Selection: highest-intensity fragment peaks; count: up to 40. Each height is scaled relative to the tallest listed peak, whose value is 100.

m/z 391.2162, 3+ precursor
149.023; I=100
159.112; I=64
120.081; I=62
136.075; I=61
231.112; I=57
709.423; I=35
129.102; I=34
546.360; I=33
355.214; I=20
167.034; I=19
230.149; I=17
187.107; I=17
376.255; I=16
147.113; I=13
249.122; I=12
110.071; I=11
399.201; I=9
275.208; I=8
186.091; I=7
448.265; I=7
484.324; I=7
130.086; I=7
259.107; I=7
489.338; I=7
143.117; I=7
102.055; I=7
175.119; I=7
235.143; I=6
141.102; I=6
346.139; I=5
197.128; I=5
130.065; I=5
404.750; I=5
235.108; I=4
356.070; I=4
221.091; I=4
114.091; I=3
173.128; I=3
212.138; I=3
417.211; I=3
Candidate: EFSVYGITKK
Confidence in the match: 0.99
PTMs: none
Calculated monoisotopic mass: 1170.6285 Da
Precursor error: -1.5 ppm
Order not shown by the fragments: E1-F2
Ion assignments:
| m/z | ion |
|---|---|
| 102.055 | a1 |
| 120.081 | F immonium |
| 129.102 | y1-H2O |
| 130.086 | y1-NH3 |
| 136.075 | Y immonium |
| 147.113 | y1 |
| 159.112 | internal SV-CO |
| 187.107 | internal SV |
| 212.138 | internal TK-H2O |
| 221.091 | internal YG |
| 230.149 | internal TK |
| 235.108 | internal FS |
| 249.122 | a2 |
| 259.107 | b2-H2O |
| 275.208 | y2 |
| 346.139 | b3-H2O |
| 355.214 | y6++ |
| 376.255 | y3 |
| 404.750 | y7++ |
| 448.265 | y8++ |
| 489.338 | y4 |
| 546.360 | y5 |
| 709.423 | y6 |

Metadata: Source organism: Homo sapiens. Protein digestion was performed with trypsin. Ion dissociation was performed by HCD.